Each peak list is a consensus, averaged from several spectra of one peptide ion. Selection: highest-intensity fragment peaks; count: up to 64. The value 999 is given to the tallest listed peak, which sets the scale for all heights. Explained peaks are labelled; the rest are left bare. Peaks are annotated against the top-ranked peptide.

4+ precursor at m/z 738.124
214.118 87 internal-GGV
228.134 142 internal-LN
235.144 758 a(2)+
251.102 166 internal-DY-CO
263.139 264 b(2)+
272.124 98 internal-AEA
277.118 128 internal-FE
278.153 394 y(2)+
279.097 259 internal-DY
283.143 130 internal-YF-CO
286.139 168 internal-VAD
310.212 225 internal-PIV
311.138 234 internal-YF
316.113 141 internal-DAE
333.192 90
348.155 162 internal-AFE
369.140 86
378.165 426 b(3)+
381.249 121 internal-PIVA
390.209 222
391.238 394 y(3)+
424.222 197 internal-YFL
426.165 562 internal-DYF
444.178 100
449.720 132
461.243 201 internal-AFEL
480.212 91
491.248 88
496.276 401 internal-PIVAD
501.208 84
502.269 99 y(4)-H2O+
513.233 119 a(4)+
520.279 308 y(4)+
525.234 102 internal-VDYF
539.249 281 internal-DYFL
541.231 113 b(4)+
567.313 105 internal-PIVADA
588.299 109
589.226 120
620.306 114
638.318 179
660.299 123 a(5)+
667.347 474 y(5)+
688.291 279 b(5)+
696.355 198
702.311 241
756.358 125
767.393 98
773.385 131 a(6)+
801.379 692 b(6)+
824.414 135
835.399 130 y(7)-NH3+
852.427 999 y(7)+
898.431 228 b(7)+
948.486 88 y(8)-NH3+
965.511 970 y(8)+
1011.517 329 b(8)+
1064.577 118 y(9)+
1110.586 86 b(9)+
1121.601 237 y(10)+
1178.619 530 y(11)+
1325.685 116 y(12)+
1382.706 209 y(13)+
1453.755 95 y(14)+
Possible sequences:
1) YVDYFLPIVADAEAGFGGVLNAFELMK	0.99
Modified residues: none
Calculated mass: 2948.4670 Da
Source protein: Isocitrate lyase (aceA, P0A9G6)
Location: 147-173
Protein's organism: Escherichia coli

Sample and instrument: The sample analysed here came from Escherichia coli. The spectra were recorded with HCD fragmentation.